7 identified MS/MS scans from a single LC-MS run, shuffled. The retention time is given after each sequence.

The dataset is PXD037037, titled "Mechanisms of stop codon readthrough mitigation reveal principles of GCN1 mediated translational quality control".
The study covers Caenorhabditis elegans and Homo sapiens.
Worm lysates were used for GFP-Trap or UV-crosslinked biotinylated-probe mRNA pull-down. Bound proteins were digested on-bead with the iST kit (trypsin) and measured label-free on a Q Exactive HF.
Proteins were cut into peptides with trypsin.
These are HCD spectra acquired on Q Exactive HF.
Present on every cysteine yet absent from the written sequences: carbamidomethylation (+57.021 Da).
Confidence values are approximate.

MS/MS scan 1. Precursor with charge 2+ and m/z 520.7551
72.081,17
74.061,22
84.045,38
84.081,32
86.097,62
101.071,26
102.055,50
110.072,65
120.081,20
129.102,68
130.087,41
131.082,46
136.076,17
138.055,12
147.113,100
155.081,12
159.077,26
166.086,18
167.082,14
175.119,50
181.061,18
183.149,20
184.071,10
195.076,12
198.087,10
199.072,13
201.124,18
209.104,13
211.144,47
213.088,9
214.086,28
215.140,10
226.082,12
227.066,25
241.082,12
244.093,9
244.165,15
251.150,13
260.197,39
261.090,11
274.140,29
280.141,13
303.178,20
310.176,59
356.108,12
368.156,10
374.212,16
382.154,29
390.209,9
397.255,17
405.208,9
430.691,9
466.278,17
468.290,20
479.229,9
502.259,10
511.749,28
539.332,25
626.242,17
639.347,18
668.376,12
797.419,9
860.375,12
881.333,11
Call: QDEEAAHIK (prob. 99%)
Interpreted peaks:
  84.045 immonium E-H2O
  84.081 immonium K-NH3
  86.097 immonium L/I
  101.071 a1
  102.055 immonium E
  110.072 immonium H
  129.102 y1-H2O
  130.087 y1-NH3
  147.113 y1
  226.082 b2-H2O
  227.066 b2-NH3
  244.093 b2
  260.197 y2
  280.141 internal AAH
  356.108 b3-NH3
  382.154 b7-H2O^2+
  390.209 y7-H2O^2+
  397.255 y3
  468.290 y4
  511.749 p-H2O^2+
  539.332 y5
  626.242 b6-H2O
  668.376 y6
  797.419 y7
Eluted at 13.4 min

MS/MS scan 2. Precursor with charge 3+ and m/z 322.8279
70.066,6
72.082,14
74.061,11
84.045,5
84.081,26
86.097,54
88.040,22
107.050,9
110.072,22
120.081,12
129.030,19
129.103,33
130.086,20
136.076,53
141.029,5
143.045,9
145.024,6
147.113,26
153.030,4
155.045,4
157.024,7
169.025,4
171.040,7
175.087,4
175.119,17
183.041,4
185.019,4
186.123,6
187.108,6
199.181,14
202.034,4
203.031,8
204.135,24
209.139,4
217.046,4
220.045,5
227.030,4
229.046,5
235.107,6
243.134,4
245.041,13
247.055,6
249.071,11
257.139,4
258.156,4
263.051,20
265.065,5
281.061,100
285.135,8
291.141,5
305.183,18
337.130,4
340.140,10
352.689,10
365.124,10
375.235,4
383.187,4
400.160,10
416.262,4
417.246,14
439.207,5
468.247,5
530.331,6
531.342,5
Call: DFHVYTGK (prob. 99%)
Interpreted peaks:
  72.082 immonium V
  74.061 y1^2+
  84.081 immonium K-NH3
  88.040 a1
  110.072 immonium H
  120.081 immonium F
  129.103 y1-H2O
  130.086 y1-NH3
  136.076 immonium Y
  147.113 y1
  186.123 y2-H2O
  187.108 y2-NH3
  204.135 y2
  235.107 a2
  305.183 y3
  352.689 y6^2+
  400.160 b3
  468.247 y4
Eluted at 45.8 min

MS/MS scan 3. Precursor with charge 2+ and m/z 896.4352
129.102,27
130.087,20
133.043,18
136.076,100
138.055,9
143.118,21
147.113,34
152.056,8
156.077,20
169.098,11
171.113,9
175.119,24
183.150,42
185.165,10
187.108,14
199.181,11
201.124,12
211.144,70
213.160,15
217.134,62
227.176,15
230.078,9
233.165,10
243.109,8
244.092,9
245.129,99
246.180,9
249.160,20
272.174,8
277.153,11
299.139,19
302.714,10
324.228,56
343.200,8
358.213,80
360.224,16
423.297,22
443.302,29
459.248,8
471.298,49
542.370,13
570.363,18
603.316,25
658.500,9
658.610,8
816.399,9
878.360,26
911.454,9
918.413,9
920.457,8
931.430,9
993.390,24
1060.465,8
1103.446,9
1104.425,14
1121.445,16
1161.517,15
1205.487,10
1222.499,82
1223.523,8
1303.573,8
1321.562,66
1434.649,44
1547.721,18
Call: FPIIVTQDCDNENVK (prob. 99%)
Interpreted peaks:
  129.102 y1-H2O
  130.087 y1-NH3
  133.043 immonium C(cam)
  147.113 y1
  183.150 internal PI-CO
  185.165 internal IV-CO
  199.181 internal II-CO
  201.124 internal VT
  211.144 internal PI
  213.160 internal IV
  217.134 a2
  227.176 internal II
  230.078 internal DN
  244.092 internal QD
  245.129 b2
  246.180 y2
  324.228 internal PII
  343.200 y3-NH3
  358.213 b3
  360.224 y3
  423.297 internal PIIV
  443.302 a4
  471.298 b4
  542.370 a5
  570.363 b5
  603.316 y5
  878.360 y7
  993.390 y8
  1103.446 y9-H2O
  1104.425 y9-NH3
  1121.445 y9
  1205.487 y10-NH3
  1222.499 y10
  1303.573 b11
  1321.562 y11
  1434.649 y12
  1547.721 y13
Eluted at 103.7 min

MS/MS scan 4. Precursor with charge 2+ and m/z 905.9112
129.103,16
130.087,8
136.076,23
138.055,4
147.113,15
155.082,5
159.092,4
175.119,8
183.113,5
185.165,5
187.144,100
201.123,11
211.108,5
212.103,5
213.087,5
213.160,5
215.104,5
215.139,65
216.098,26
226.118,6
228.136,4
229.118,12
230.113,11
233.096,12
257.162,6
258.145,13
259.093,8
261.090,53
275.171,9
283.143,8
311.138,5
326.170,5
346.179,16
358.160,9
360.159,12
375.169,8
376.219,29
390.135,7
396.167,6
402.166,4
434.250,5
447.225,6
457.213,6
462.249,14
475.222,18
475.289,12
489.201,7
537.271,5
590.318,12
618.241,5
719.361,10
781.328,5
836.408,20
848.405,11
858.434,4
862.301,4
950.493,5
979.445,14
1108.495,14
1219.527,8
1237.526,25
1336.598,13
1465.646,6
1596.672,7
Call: TIMEVEEMEEDVTQK (prob. 99%)
Interpreted peaks:
  129.103 y1-H2O
  130.087 y1-NH3
  147.113 y1
  183.113 internal VT-H2O
  187.144 a2
  201.123 internal VT
  211.108 internal EV-H2O
  212.103 internal TQ-H2O
  215.104 internal DV
  215.139 b2
  229.118 internal EV
  230.113 internal TQ
  233.096 internal ME-CO
  257.162 y2-H2O
  258.145 y2-NH3
  259.093 internal EE
  261.090 internal ME
  275.171 y2
  346.179 b3
  358.160 internal EVE
  360.159 internal MEV
  376.219 y3
  390.135 internal EEM
  447.225 a4
  457.213 b4-H2O
  475.222 b4
  475.289 y4
  489.201 internal MEVE
  590.318 y5
  719.361 y6
  848.405 y7
  979.445 y8
  1108.495 y9
  1219.527 y10-H2O
  1237.526 y10
  1336.598 y11
  1465.646 y12
  1596.672 y13
Eluted at 119.5 min

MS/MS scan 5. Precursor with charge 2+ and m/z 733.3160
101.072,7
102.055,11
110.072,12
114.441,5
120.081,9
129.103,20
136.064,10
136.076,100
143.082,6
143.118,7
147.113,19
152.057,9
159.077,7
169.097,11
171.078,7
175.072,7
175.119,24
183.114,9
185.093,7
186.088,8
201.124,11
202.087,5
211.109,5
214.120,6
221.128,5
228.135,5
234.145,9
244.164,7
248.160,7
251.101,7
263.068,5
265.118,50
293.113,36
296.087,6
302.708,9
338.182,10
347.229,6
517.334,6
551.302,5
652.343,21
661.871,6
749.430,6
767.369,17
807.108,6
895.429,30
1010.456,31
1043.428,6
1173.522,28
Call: YEYDGADTNVYR (prob. 99%)
Interpreted peaks:
  102.055 immonium E
  136.076 immonium Y
  175.119 y1
  214.120 internal NV
  265.118 a2
  293.113 b2
  338.182 y2
  652.343 y5
  767.369 y6
  895.429 y8
  1010.456 y9
  1173.522 y10
Eluted at 63.3 min

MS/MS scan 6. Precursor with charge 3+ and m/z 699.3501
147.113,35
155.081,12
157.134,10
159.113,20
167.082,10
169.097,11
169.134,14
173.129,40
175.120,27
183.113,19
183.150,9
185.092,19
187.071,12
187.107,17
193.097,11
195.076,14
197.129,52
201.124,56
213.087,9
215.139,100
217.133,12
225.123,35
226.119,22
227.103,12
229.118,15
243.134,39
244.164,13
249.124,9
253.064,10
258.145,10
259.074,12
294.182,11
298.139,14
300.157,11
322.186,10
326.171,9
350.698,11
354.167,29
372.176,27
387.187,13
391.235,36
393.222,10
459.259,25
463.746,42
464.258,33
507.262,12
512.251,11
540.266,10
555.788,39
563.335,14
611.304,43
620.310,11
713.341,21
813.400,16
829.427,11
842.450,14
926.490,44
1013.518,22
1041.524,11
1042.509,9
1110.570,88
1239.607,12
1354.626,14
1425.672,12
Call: EIEVSLADEPSPEHVAAFR (prob. 99%)
Interpreted peaks:
  159.113 internal VS-CO
  167.082 internal PS-H2O
  169.097 internal VS-H2O
  173.129 internal SL-CO
  175.120 y1
  183.113 internal SL-H2O
  185.092 internal PS
  187.071 internal AD
  187.107 internal VS
  201.124 internal SL
  215.139 a2
  225.123 b2-H2O
  227.103 internal EP
  229.118 internal EV
  243.134 b2
  300.157 internal LAD
  322.186 y2
  350.698 y6^2+
  354.167 b3-H2O
  372.176 b3
  387.187 internal SLAD
  393.222 y3
  463.746 y8^2+
  464.258 y4
  507.262 y9^2+
  540.266 b5-H2O
  555.788 y10^2+
  563.335 y5
  611.304 y11-H2O^2+
  620.310 y11^2+
  713.341 y13^2+
  813.400 y15^2+
  829.427 y7
  926.490 y8
  1013.518 y9
  1110.570 y10
  1239.607 y11
  1354.626 y12
  1425.672 y13
Eluted at 118.9 min

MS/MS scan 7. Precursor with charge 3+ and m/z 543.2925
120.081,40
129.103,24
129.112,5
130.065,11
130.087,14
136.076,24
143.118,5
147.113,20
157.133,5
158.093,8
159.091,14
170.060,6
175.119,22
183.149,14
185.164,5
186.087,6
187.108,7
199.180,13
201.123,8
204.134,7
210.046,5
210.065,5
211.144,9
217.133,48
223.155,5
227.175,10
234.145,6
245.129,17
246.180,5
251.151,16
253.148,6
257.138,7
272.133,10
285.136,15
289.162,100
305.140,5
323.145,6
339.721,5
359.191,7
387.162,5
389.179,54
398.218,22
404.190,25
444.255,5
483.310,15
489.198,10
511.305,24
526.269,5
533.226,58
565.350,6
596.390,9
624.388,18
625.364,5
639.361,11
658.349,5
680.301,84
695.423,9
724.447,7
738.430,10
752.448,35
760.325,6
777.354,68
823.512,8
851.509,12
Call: ILFHLAGVPFEDNR (prob. 99%)
Interpreted peaks:
  120.081 immonium F
  129.112 immonium R
  158.093 y1-NH3
  175.119 y1
  199.180 a2
  217.133 internal PF-CO
  223.155 internal HL-CO
  227.175 b2
  245.129 internal PF
  251.151 internal HL
  257.138 internal FH-CO
  272.133 y2-NH3
  285.136 internal FH
  289.162 y2
  387.162 y3-NH3
  389.179 y6^2+
  398.218 internal LFH
  404.190 y3
  483.310 a4
  489.198 internal PFED
  511.305 b4
  533.226 y4
  596.390 a5
  624.388 b5
  680.301 y5
  695.423 b6
  724.447 a7
  752.448 b7
  760.325 y6-NH3
  777.354 y6
  851.509 b8
Eluted at 139.8 min